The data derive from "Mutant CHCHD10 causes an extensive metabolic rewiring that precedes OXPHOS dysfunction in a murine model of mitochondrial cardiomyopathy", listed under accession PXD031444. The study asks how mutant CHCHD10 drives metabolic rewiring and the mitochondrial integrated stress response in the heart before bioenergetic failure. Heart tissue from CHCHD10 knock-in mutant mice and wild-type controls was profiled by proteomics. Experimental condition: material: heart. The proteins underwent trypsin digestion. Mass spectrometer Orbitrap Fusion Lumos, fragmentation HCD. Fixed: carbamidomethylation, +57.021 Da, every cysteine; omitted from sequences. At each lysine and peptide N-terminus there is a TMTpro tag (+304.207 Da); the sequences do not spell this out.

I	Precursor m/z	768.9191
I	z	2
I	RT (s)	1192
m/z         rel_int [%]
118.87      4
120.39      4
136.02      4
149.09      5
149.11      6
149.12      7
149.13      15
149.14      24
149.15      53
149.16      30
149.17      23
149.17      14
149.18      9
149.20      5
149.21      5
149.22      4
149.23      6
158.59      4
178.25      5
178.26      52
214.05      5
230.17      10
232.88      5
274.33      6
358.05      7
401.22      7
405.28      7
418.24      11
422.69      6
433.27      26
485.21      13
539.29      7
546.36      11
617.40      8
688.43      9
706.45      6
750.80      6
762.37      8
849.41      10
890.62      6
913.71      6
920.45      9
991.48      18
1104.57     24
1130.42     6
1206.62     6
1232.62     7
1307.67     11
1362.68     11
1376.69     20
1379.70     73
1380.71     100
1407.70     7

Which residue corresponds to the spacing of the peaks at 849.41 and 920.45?
Peak-to-peak difference 71.04; matches alanine (A), residue mass 71.04.

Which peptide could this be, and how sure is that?
QIAASSQESVGR
Match probability: 99%

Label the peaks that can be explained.
  433.27 b1
  1104.57 y11
  991.48 y10
  418.24 y4
  546.36 b2
  849.41 y8
  920.45 y9
  688.43 b4
  617.40 b3
  762.37 y7
  405.28 a1
  401.22 y4-NH3
  1206.62 b9

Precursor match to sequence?
The m/z calculates to 768.9187, so the error is +0.5 ppm.

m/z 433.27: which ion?
At m/z 433.27 the ion is b1, which denotes the first residue (Q), charge 1+.